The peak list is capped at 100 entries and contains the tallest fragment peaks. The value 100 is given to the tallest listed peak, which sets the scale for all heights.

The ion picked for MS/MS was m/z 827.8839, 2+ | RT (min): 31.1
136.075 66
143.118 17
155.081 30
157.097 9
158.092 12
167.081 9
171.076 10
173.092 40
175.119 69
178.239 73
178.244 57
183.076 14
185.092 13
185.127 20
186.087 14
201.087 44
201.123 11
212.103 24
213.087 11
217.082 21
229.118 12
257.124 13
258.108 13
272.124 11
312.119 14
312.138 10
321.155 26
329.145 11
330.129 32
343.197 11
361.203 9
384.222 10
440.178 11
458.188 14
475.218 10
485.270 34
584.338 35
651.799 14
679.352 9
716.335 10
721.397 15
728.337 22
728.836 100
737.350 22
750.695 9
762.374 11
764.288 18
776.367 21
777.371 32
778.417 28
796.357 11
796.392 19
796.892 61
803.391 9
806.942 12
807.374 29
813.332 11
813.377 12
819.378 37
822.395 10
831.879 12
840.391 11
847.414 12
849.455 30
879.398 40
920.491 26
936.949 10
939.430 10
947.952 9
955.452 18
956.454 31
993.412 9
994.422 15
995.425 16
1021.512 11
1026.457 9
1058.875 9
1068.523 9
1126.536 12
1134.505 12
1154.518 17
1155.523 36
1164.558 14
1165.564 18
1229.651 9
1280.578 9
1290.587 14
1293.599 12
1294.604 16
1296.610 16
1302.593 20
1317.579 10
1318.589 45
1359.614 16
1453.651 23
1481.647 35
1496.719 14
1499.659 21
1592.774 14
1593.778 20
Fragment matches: 175.119 -> y1 +R; 716.335 -> y5; 879.398 -> y6 +Y; 994.422 -> y7 +D; 183.076 -> b2 +[-17.0265]-QA; 776.367 -> b8; 939.430 -> b9 +Y; 1026.457 -> b10 +S; 1154.518 -> b11 +Q; 1317.579 -> b12 +Y; 158.092 -> y1-NH3; 321.155 -> y2-NH3; 728.337 -> y12-NH3^2; 155.081 -> a2; 136.075 -> imm. Y; 995.425 -> y7 iso1
First choice: [-17.0265]-QAPGPARDYSQYYR, probability 0.99
Modified residues: cyclisation to pyroglutamate on the N-terminus | Calculated monoisotopic mass: 1653.7536 Da | Mass error: -0.2 ppm | Bonds covered: 8 of 13 | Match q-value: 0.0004 | Organism: Homo sapiens | Precursor neutral mass: 1653.753 Da

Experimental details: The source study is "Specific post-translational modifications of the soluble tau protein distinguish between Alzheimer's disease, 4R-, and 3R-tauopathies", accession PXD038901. Derived from Homo sapiens. Sample details: material: post mortem brain cortex. Digestion was done with trypsin. MS2 spectra: HCD, acquired on Orbitrap Fusion Lumos.